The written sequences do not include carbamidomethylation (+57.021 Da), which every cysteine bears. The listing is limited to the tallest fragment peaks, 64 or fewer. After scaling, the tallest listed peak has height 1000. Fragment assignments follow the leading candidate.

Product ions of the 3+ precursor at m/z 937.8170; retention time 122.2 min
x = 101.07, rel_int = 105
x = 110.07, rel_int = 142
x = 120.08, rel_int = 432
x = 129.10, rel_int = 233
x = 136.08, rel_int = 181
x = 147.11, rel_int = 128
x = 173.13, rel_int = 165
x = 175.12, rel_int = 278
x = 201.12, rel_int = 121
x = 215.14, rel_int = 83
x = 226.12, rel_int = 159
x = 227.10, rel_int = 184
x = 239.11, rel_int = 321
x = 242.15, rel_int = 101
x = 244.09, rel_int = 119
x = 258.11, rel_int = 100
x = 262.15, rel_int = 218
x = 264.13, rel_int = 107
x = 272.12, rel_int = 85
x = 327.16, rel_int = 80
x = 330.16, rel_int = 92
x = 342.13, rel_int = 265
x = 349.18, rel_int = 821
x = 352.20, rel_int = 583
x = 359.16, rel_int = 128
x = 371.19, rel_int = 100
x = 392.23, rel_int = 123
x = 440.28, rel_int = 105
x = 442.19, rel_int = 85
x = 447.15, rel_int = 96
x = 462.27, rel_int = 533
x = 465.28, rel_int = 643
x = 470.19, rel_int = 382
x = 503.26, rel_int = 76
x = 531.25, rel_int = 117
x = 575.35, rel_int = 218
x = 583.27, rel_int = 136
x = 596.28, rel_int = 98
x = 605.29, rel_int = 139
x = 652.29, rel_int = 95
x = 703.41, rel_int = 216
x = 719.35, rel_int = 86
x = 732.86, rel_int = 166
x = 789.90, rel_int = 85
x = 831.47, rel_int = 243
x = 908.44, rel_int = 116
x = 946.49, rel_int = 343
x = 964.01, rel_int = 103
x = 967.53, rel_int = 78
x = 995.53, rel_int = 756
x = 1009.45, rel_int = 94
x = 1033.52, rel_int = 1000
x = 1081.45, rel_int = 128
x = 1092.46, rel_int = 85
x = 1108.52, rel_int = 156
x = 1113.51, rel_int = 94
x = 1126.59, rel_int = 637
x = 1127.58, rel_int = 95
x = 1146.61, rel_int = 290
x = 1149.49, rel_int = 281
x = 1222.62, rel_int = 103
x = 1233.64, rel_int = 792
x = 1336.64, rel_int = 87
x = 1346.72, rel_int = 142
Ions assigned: 175.12 = y1 +R; 262.15 = y2 +S; 349.18 = y3 +S; 462.27 = y4 +L; 575.35 = y5 +I; 703.41 = y6 +Q; 831.47 = y7 +Q; 946.49 = y8 +D; 1033.52 = y9 +S; 1146.61 = y10 +L; 1233.64 = y11 +S; 1346.72 = y12 +L; 239.11 = b2 +TH; 352.20 = b3 +L; 465.28 = b4 +L; 995.53 = b9; 1336.64 = b12 +PED; 732.86 = b13^2 +Q; 1222.62 = b22-18^2; 967.53 = a9; 173.13 = int LS-28; 201.12 = int LS; 226.12 = int PQ; 227.10 = int PE; 242.15 = int QL; 244.09 = int DQ; 327.16 = int PQT; 342.13 = int PED; 470.19 = int PEDQ; 531.25 = int PQTGF; 583.27 = int PEDQL; 101.07 = immonium Q; 110.07 = immonium H; 120.08 = immonium F
Best hit: THLLPQTGFPEDQLSLSDQQILSSR isolated at M+1
Probability correct: 90%
Other possibilities: none close
PTMs: none | Formula: C122H196N34O42 | Intensity explained: 72% | Bond coverage: 17 of 24 | Source protein: Sentrin-specific protease 1 (SENP1, Q9P0U3) | Protein positions: 26-50 | Order taken from the database: T1-H2, P5-F9, P10-D12

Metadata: This one is from Homo sapiens. Sample details: method: strong cation exchange fractionation; extract: strong cation exchange peptide fraction; fraction: SCX fraction X. Digested with trypsin. The data were collected using HCD fragmentation.